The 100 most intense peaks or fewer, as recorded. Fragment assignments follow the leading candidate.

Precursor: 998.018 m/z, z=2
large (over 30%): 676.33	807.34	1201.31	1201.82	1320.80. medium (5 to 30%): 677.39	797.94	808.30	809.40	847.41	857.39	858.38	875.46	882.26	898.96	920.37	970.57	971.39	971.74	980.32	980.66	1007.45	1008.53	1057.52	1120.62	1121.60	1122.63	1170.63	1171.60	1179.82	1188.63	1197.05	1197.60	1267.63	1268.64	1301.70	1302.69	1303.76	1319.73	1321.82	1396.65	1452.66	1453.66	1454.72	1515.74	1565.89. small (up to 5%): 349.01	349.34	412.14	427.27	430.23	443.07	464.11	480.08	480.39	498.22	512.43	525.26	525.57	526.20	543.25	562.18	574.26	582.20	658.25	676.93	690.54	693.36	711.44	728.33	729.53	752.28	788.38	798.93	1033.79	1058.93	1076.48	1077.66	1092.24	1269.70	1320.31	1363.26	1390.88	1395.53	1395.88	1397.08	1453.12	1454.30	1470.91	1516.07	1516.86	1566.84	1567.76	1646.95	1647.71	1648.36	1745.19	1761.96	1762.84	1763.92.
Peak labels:
ion	m/z
y3 +DSK	349.01
y4 +M	480.08
y6 +PV	676.33
y7 +M	807.34
y8 +L	920.37
y9 +S	1007.45
y10 +I	1120.62
y11 +F	1267.63
y13 +GQ	1452.66
y14 +L	1565.89
b4	430.23
b5 +L	543.25
b7 +GQ	728.33
b8 +F	875.46
b11 +ISL	1188.63
b12 +M	1319.73
b14 +PV	1515.74
b15 +M	1646.95
b16 +D	1761.96
b4-H2O	412.14
b5-H2O	525.26
b5-NH3	526.20
b7-NH3	711.44
b8-H2O	857.39
b8-NH3	858.38
b9-H2O	970.57
b10-H2O	1057.52
b11-H2O	1170.63
b12-H2O	1301.70
b12-NH3	1302.69
y7 M+1	808.30
b9-H2O M+1	971.39
y9 M+1	1008.53
y10 M+1	1121.60
y11 M+1	1268.64
b12-NH3 M+1	1303.76
y14 M+1	1566.84
b16 M+1	1762.84
Possible sequences:
1. SLTQLGQFISLMPVMDSK, 99%
Mods: none
Theoretical neutral mass: 1994.0217 Da
Matched intensity: 51%
Backbone bonds with an ion: 11 of 17
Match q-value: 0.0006
Protein match: Putative ATP-dependent RNA helicase YLR419W (YLR419W, Q06698)
Organism: Saccharomyces cerevisiae
Measured neutral mass: 1994.021 Da
Order not fixed by the main ion series: S1-Q4, G6-Q7, P13-V14, S17-K18

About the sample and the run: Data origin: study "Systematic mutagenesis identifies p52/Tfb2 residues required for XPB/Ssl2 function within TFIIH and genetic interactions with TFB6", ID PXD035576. The sample was taken from Saccharomyces cerevisiae. Recorded for this sample: material: Rad3-protein A immunoprecipitate (TFIIH) from whole-cell extract; medium: CSM minus leucine; extract: IgG pull-down, TEV elution, trypsin digest. The proteins underwent trypsin digestion. The measurements were made on Orbitrap Eclipse. Expect fragment mass errors of up to 0.5 m/z.